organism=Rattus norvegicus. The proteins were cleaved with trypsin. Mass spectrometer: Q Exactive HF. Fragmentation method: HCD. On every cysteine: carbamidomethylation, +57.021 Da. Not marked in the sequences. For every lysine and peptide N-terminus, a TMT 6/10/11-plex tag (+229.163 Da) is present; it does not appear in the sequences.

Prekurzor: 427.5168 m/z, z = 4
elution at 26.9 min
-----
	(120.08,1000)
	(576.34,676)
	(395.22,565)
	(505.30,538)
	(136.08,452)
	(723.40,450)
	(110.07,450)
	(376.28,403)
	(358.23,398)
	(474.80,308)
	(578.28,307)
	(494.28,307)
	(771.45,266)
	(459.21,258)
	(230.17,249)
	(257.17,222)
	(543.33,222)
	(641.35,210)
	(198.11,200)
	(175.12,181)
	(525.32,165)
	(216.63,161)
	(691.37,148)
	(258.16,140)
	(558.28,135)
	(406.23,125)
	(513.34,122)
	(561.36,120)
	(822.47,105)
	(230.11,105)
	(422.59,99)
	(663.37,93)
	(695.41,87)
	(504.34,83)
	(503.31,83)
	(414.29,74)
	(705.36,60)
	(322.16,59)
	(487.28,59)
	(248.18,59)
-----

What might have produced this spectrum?
- KFVDTPGQK - 99%

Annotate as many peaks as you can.
120.08 = immonium F | 376.28 = y1 | 474.80 = b4 2+ | 230.17 = whole tag | 525.32 = b5 2+ | 561.36 = y3 | 504.34 = y2 | 487.28 = y7 2+
Apparently also in the isolation window: QFAFVHM[Oxidation]R (3+), giving 175.12 = y1 | 322.16 = y2 | 459.21 = y3 | 505.30 = b2 | 558.28 = y4 | 576.34 = b3 | 705.36 = y5 | 723.40 = b4 | 822.47 = b5